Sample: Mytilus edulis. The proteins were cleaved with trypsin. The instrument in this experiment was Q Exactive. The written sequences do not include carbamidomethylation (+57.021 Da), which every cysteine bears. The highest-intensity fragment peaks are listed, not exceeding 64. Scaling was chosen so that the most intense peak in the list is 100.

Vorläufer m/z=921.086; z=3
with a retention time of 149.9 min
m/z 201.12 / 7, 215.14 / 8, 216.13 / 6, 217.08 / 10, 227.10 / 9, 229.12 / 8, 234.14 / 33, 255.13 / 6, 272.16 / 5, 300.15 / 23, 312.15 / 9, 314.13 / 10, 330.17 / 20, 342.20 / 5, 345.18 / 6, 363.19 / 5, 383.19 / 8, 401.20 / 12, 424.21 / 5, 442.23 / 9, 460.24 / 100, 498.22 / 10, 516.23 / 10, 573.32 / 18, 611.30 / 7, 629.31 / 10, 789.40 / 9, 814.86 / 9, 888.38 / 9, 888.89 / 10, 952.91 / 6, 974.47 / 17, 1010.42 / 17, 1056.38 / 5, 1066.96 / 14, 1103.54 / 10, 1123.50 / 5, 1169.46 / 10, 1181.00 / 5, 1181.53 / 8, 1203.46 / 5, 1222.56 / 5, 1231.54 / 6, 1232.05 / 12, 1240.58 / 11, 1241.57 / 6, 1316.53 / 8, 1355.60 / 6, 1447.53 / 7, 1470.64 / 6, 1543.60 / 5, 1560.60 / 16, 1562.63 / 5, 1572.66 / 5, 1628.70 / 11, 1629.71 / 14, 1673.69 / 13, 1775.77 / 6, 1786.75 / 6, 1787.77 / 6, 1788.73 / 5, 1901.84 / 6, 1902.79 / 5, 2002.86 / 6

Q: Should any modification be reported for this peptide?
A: No modifications to list.

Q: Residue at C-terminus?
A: Lysine, i.e. K.

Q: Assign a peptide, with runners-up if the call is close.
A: DALTDLLDEFGTDDHEGQSELPESK
Conf.: secure, 99%

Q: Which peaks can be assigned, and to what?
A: 234.14 [y2]; 363.19 [y3]; 460.24 [y4]; 573.32 [y5]; 789.40 [y7]; 974.47 [y9]; 1103.54 [y10]; 1240.58 [y11]; 1355.60 [y12]; 1470.64 [y13]; 1628.70 [y15]; 814.86 [y15++]; 1775.77 [y16]; 888.38 [y16++]; 952.91 [y17++]; 1010.42 [y18++]; 1066.96 [y19++]; 1123.50 [y20++]; 1181.00 [y21++]; 1231.54 [y22++]; 300.15 [b3]; 401.20 [b4]; 516.23 [b5]; 629.31 [b6]; 1787.77 [b16]; 216.13 [y2-H2O]; 345.18 [y3-H2O]; 442.23 [y4-H2O]; 1222.56 [y11-H2O]; 383.19 [b4-H2O]; 498.22 [b5-H2O]; 611.30 [b6-H2O]; 272.16 [a3]; 201.12 [internal DL-CO]; 215.14 [internal LT]; 217.08 [internal TD]; 227.10 [internal PE]; 229.12 [internal DL]; 312.15 [internal LTD-H2O]; 314.13 [internal PES]; 330.17 [internal LTD]; 342.20 [internal DLL]; 888.89 [y16++ M+1]; 1629.71 [y15 M+1]